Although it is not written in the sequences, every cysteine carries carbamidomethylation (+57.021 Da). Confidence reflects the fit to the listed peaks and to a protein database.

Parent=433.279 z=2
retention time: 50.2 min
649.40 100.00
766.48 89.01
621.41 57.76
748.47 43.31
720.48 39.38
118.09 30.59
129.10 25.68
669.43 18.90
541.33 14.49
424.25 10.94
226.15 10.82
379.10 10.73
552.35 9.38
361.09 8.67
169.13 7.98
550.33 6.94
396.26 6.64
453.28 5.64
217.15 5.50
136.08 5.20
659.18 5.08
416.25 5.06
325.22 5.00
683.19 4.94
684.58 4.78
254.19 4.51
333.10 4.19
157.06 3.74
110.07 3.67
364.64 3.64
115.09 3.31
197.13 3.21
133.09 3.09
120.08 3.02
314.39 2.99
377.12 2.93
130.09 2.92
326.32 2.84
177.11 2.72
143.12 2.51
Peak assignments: 118.09 y1, 169.13 a2, 197.13 b2, 217.15 y2, 226.15 int PK, 325.22 b3, 396.26 int KPIG, 424.25 int PIGGV, 541.33 y6, 550.33 int PKPIGG, 621.41 a7, 649.40 b7, 669.43 y7, 720.48 a8, 748.47 b8, 766.48 y8
Peptide: VPKPIGGVV (0.99)
Mods: none
Formula: C41H72N10O10
Calculated mass: 864.5433 Da
Backbone bonds with an ion: 5 of 8
From protein: Cleavage and polyadenylation specificity factor subunit 1 (CPSF1, Q10570)
Protein positions: 271-279
Protein's organism: Homo sapiens
Neutral mass: 864.543 Da
Order not shown by the fragments: P4-G7

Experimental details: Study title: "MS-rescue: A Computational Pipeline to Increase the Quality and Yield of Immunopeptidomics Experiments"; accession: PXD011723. The sample was prepared from Homo sapiens. Digestion protocol: none (no protease). Instrument | Orbitrap Fusion Lumos.